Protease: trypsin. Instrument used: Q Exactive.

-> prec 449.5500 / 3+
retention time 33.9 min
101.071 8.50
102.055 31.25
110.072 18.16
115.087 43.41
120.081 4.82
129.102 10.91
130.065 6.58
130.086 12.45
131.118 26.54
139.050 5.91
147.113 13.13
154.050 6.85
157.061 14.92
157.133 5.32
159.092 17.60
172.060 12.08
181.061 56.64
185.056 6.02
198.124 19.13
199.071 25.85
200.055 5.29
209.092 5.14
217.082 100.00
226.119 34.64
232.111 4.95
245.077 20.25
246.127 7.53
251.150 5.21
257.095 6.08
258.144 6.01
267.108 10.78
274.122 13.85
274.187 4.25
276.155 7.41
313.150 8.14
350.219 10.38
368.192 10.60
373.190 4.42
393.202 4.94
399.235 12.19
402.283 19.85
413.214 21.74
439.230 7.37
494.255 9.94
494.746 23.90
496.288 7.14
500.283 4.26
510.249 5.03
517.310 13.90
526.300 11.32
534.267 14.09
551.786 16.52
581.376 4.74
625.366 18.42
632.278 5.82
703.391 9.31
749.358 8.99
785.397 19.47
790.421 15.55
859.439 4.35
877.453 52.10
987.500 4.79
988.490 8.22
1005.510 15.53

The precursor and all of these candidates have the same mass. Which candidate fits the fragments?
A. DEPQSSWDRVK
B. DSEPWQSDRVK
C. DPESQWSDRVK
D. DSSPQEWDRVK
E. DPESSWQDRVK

A, peptide DEPQSSWDRVK.

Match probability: 99%
Ion assignments: Q immonium 101.071, E immonium 102.055, y1-H2O 129.102, y1-NH3 130.086, y1 147.113, W immonium 159.092, a2 217.082, b2 245.077, int. PQS 313.150, y9^3 368.192, y3 402.283, y7^2 439.230, y8-H2O^2 494.255, y8-NH3^2 494.746, y4-NH3 500.283, y4 517.310, y9^2 551.786, y5 703.391, y6 790.421, y7-H2O 859.439, y7 877.453, y8-H2O 987.500, y8-NH3 988.490, y8 1005.510